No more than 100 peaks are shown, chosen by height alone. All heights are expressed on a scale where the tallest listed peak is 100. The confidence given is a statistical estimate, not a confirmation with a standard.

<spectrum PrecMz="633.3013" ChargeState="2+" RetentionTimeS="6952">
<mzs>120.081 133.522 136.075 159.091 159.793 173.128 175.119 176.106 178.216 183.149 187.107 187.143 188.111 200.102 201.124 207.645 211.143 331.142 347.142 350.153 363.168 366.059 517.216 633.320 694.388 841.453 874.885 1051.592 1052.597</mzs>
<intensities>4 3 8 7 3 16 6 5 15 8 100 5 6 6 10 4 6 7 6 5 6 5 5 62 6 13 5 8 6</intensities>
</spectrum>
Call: SIAQYWLGC(cam)PA, about even
Observed mass: 1264.588 Da
Peak labels:
136.08  Imm-Y
159.09  Imm-W
173.13  a2
187.11  y2
188.11  y2 iso1
200.10  int AQ
201.12  b2
331.14  int LGC(cam)
347.14  y3
350.15  int YW
363.17  int AQY

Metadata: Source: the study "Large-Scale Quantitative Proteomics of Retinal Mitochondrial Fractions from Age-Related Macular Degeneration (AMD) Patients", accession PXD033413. Sampled organism(s): Homo sapiens. Digestion of the proteins employed trypsin. Mass spectrometer: Orbitrap Fusion Lumos.